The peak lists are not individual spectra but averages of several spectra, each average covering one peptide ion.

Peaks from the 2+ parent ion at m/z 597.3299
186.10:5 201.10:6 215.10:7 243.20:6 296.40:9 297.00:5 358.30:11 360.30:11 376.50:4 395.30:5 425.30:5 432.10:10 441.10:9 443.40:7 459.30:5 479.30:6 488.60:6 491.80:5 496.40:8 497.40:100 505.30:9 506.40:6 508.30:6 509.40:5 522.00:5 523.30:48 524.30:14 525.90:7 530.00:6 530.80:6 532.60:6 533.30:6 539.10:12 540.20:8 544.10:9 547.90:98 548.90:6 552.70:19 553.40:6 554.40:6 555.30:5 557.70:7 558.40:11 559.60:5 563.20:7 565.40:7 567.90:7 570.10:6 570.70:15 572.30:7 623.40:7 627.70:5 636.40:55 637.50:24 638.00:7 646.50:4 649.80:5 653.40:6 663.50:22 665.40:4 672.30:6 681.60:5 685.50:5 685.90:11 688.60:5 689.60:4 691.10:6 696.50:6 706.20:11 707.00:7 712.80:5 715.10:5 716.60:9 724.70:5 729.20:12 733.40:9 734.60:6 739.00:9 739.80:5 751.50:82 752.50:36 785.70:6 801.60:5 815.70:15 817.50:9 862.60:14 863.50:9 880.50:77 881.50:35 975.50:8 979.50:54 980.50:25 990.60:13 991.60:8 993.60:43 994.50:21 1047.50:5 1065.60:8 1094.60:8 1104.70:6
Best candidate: VTLEDLYRGK (confident)
Explained peaks: y8^2+ at 497.40 | y9^2+ at 547.90 | y6 at 751.50 | y7 at 880.50 | y5 at 636.40 | y4 at 523.30 | y8 at 993.60 | y6 M+1 at 752.50 | y7 M+1 at 881.50 | y5 M+1 at 637.50 | y8 M+1 at 994.50 | y4 M+1 at 524.30 | b8 at 990.60 | b5 at 558.40 | y3 at 360.30 | y6-H2O at 733.40 | b3-H2O at 296.40 | y4-H2O at 505.30 | y8-H2O at 975.50 | b8 M+1 at 991.60 | y9 at 1094.60 | b4 at 443.40 | b2 at 201.10 | b6-H2O at 653.40 | b4-H2O at 425.30 | b5 M+1 at 559.60

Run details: The material is from Schizosaccharomyces pombe. Precursor fragmentation: CID. MS2 resolution: low (0.5 m/z tolerance).